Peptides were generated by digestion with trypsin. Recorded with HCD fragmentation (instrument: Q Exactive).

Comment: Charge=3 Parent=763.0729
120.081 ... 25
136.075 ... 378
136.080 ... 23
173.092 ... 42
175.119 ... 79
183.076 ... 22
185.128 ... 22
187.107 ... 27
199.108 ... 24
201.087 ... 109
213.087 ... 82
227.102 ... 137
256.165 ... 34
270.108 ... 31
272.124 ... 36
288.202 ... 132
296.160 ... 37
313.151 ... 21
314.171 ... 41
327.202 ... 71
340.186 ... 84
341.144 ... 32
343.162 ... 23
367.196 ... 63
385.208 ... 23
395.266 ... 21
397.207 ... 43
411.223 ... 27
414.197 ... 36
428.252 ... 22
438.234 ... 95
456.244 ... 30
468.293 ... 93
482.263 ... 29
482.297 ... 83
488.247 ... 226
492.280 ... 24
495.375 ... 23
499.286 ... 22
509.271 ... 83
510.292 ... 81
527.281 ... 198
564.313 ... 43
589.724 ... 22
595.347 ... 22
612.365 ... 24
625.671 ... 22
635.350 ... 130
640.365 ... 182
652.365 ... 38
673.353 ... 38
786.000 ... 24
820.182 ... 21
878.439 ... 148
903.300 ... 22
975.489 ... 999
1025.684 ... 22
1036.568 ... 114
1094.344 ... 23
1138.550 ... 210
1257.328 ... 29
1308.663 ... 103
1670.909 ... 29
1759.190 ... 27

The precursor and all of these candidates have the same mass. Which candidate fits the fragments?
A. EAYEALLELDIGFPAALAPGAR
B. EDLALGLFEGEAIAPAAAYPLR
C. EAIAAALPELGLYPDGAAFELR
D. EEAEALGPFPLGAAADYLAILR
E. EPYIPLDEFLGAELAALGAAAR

Result: C, EAIAAALPELGLYPDGAAFELR.

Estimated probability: 0.99
Fragment ions: y1 (175.119), y2 (288.202), y4 (564.313), y5 (635.350), y8 (878.439), y9 (975.489), y9²⁺ (488.247), y10 (1138.550), y12 (1308.663), b2 (201.087), b3 (314.171), b4 (385.208), b5 (456.244), b6 (527.281), b7 (640.365), b11 (1036.568), b2-H2O (183.076), b3-H2O (296.160), b4-H2O (367.196), b5-H2O (438.234), b6-H2O (509.271), a2 (173.092), a5 (428.252), a6 (499.286), int. AI (185.128), int. PE-CO (199.108), int. PD (213.087), int. PE (227.102), int. AIA (256.165), int. PDG (270.108), int. AIAA (327.202), int. LPE (340.186), int. PDGA (341.144), int. PELG (397.207), int. ALPE (411.223), int. PELGL (510.292), int. PELGLY (673.353), imm(F) (120.081), imm(Y) (136.075)